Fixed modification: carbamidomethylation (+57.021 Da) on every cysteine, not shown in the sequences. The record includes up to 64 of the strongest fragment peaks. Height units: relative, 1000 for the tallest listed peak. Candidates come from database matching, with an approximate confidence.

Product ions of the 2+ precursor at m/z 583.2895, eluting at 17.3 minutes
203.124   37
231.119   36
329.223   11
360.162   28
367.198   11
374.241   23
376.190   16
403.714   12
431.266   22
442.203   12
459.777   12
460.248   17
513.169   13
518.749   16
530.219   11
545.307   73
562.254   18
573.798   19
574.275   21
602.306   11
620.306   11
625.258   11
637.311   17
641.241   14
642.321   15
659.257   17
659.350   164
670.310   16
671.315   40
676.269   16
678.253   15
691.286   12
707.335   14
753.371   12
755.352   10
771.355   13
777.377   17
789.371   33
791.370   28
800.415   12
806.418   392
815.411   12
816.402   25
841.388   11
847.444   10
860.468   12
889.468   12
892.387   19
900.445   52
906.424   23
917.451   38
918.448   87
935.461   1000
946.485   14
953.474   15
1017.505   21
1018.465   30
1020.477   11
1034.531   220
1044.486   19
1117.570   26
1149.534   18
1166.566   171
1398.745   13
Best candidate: MVEFNNGNIK [99%]
Molecular formula: C50H80N14O16S; Matched intensity: 66%; Precursor neutral mass: 1164.564 Da
Explained peaks: y8 at 935.46, y7 at 806.42, y9 at 1034.53, y6 at 659.35, y5 at 545.31, y8-H2O at 917.45, a2 at 203.12, b2 at 231.12, b3 at 360.16, y3 at 374.24, y4 at 431.27, y9-NH3 at 1017.51, int(VEF) at 376.19, y6-NH3 at 642.32, y7 2+ at 403.71

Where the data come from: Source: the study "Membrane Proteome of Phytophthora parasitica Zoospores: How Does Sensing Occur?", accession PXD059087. The sample under study is from Phytophthora nicotianae. Sample details: material: zoospore flagella membrane fraction; time: zoospore stage; medium: V8 liquid medium, then 2% water agar for 7 days, zoospores released in water; extract: membrane-enriched (Mem-PER), SDS-PAGE gel band in-gel tryptic digest. Enzyme: trypsin. These spectra were measured on timsTOF Pro.